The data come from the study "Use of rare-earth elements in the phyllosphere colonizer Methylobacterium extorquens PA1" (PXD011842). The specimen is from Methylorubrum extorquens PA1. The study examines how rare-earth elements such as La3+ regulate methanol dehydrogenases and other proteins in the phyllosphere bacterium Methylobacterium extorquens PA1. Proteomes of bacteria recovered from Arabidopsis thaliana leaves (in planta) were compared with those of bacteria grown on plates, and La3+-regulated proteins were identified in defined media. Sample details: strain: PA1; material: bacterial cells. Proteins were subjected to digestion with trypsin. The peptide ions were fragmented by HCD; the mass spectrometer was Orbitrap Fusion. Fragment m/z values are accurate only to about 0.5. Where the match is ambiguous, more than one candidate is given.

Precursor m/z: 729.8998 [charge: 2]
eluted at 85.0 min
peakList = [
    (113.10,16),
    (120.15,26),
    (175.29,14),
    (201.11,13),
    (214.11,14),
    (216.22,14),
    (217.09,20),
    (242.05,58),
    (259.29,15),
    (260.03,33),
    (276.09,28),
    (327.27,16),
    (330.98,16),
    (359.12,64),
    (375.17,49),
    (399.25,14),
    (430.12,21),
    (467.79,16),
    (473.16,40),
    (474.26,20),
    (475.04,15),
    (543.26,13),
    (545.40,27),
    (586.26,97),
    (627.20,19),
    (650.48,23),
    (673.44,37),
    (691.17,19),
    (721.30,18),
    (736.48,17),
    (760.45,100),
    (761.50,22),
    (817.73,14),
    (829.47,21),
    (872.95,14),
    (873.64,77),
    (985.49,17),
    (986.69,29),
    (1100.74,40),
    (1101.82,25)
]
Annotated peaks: 175.29 y1 +R, 276.09 y2 +T, 375.17 y3 +V, 545.40 y5 +AV, 673.44 y6 +Q, 760.45 y7 +S, 873.64 y8 +L, 986.69 y9 +L, 1100.74 y10 +N, 260.03 b2 +[Carbamyl]-SE, 359.12 b3 +V, 473.16 b4 +N, 586.26 b5 +L, 985.49 b9, 242.05 b2-18, 330.98 a3, 761.50 y7 M+1, 1101.82 y10 M+1
Potential peptides: {"[Carbamyl]-SEVNLLSQAVVTR": 0.90}
Modifications: carbamylation on the N-terminus; Chemical formula: C61H107N19O22; Precursor error: +0.8 ppm; Explained intensity: 67%; Bonds covered: 11 of 12; Precursor neutral mass: 1457.785 Da; Residues whose order the peaks leave open: S1-E2